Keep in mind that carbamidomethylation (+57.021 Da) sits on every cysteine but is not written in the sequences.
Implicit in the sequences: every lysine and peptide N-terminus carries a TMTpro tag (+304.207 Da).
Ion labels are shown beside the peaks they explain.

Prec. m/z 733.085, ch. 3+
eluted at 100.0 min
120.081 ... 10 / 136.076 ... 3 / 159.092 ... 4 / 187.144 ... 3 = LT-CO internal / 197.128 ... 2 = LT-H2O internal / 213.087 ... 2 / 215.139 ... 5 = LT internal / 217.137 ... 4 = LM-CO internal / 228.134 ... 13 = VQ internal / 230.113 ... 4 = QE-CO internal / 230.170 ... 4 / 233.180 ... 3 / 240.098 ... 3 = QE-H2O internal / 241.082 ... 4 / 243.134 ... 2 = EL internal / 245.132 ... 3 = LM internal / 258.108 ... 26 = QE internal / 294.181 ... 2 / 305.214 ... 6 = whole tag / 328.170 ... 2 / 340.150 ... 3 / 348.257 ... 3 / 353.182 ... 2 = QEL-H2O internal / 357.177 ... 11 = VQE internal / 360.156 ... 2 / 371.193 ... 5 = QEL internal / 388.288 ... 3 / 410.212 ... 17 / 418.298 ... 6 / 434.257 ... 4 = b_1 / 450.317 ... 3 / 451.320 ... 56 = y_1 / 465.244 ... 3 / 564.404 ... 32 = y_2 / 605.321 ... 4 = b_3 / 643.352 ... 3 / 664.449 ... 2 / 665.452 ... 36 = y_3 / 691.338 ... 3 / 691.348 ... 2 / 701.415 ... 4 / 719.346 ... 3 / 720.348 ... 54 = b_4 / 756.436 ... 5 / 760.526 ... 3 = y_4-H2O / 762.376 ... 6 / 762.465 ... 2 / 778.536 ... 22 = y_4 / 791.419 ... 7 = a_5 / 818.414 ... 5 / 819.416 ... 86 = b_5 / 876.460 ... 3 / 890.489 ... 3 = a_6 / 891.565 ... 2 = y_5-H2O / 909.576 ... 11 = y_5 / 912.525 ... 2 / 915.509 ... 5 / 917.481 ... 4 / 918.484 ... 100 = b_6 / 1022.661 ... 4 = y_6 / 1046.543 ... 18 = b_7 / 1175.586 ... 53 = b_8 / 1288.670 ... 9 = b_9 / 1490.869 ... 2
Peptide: EGNDVVQELMLTLK, almost certain, 99%
Modified residues: only the fixed ones; Formula: C84[13C]14H167N19[15N]4O30S; Monoisotopic mass: 2196.2321 Da; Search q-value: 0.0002; From protein: Family with sequence similarity 98, member C (Fam98c, F1LQ27); Species: Rattus norvegicus

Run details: The sample was obtained from Rattus norvegicus. Sample conditions: material: hippocampus; time: aged (70 weeks old at start); tmt mix: ethanol gavage and water gavage rats; fraction: 17. Enzyme used for proteolysis: trypsin. Source instrument: Q Exactive HF.